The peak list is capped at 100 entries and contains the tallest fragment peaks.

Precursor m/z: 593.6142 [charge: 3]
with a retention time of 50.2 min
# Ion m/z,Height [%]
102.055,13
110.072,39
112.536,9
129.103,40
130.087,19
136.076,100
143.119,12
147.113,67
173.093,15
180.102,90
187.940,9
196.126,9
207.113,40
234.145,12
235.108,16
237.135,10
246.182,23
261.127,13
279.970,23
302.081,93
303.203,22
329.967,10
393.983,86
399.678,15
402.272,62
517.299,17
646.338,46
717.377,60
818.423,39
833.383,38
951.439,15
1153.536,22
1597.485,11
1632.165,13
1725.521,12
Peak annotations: y1 +K = 147.11 | y2 +V = 246.18 | y3 +G = 303.20 | y4 +V = 402.27 | y5 +D = 517.30 | y6 +E = 646.34 | y7 +A = 717.38 | y8 +T = 818.42 | y11 +GDY = 1153.54 | y15^2 = 833.38 | b2 +LM[Oxidation] = 261.13 | b7^2 = 399.68 | y1-H2O = 129.10 | y1-NH3 = 130.09 | int. TA = 173.09 | int. VH = 237.14 | imm(E) = 102.06 | imm(H) = 110.07 | imm(Y) = 136.08
Proposed sequence: LM[Oxidation]EVHGDYTAEDVGVK
Est. probability: 0.99
Other possibilities: none in contention
PTMs: oxidation on M2; Precursor mass error: +0.8 ppm; Backbone bonds with an ion: 12 of 15; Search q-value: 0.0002; Precursor neutral mass: 1777.821 Da; Order taken from the database: E3-H5, G6-D7

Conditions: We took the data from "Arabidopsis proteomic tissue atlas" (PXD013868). The sample analysed here came from Arabidopsis thaliana. Recorded for this sample: strain: Columbia-0; genotype: wild type. Proteolytic enzyme: trypsin. Spectra were acquired by HCD fragmentation; the instrument was Q Exactive HF.